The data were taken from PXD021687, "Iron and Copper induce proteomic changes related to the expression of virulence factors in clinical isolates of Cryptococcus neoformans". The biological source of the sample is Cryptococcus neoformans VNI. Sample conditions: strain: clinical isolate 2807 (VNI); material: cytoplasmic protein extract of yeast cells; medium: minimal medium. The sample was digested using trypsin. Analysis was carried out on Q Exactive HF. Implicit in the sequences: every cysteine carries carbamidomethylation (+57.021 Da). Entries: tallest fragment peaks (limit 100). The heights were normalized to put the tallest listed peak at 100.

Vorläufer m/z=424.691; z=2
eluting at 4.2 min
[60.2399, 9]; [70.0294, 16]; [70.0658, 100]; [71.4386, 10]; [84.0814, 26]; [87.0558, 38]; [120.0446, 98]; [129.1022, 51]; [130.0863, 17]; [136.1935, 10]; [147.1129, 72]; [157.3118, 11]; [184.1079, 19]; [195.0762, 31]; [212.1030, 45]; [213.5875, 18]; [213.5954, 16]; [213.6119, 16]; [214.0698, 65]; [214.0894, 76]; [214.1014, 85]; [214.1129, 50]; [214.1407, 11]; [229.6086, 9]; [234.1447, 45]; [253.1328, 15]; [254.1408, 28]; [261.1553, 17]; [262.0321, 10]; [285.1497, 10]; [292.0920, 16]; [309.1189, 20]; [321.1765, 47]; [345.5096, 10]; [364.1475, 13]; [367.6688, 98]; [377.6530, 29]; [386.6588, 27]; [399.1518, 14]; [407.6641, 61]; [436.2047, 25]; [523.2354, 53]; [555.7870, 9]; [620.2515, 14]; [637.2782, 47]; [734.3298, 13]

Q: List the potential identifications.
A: NPNSDSSK
ID confidence: 99%
Alternatives: n/a

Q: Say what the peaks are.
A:
* 147.1129 = y1
* 234.1447 = y2
* 321.1765 = y3
* 436.2047 = y4
* 523.2354 = y5
* 637.2782 = y6
* 734.3298 = y7
* 367.6688 = y7 2+
* 212.1030 = b2
* 129.1022 = y1-H2O
* 130.0863 = y1-NH3
* 620.2515 = y6-NH3
* 195.0762 = b2-NH3
* 309.1189 = b3-NH3
* 87.0558 = a1
* 184.1079 = a2
* 70.0658 = immonium P
* 84.0814 = immonium K-NH3

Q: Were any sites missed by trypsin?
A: None present.